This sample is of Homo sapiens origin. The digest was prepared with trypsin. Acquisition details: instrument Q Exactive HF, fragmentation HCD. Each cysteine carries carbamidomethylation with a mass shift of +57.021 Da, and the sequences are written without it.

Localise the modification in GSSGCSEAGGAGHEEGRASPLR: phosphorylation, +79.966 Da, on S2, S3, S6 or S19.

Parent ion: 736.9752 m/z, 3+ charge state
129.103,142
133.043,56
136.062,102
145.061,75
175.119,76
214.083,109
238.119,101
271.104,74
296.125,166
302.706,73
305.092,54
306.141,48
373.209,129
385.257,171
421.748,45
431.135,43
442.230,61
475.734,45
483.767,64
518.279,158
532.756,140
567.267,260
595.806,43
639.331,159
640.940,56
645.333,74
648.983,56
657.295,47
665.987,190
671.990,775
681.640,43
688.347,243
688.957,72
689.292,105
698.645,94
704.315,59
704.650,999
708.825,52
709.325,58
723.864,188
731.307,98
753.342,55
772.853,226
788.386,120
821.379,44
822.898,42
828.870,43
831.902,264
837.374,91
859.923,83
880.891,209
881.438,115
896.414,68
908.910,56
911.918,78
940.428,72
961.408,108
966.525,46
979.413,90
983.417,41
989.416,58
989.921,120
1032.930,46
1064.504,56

The fragment evidence, y(13)²⁺ at 708.825, y(15)²⁺ at 772.853 and y(16)²⁺ at 837.374, agrees with S19 but not with S6. S19, not S3, is consistent with y(15)²⁺ at 772.853, y(16)²⁺ at 837.374 and y(17)²⁺ at 880.891. ion(s): y(15)²⁺ at 772.853, y(16)²⁺ at 837.374 and y(17)²⁺ at 880.891 | fits: S19 | does not fit: S2. The site is S19: GSSGCSEAGGAGHEEGRAS(ph)PLR.

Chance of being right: 0.99
Peak labels:
831.902  y(17)-H3PO4²⁺
688.347  y(14)-H3PO4²⁺
772.853  y(15)²⁺
880.891  y(17)²⁺
723.864  y(15)-H3PO4²⁺
385.257  y(3)
788.386  y(16)-H3PO4²⁺
989.921  y(19)²⁺ iso1
214.083  b(3)-H2O
689.292  y(20)³⁺ iso1
731.307  parent-NH3³⁺
837.374  y(16)²⁺
911.918  y(18)-H3PO4²⁺
175.119  y(1)
145.061  b(2)
271.104  b(4)-H2O
688.957  y(20)³⁺
940.428  y(19)-H3PO4²⁺
704.315  parent-H3PO4³⁺
989.416  y(19)²⁺
709.325  y(13)²⁺ iso1
133.043  immonium C(cam)
305.092  int SGC
708.825  y(13)²⁺
1032.930  y(20)²⁺
595.806  y(11)-H3PO4²⁺
431.135  b(5)-H2O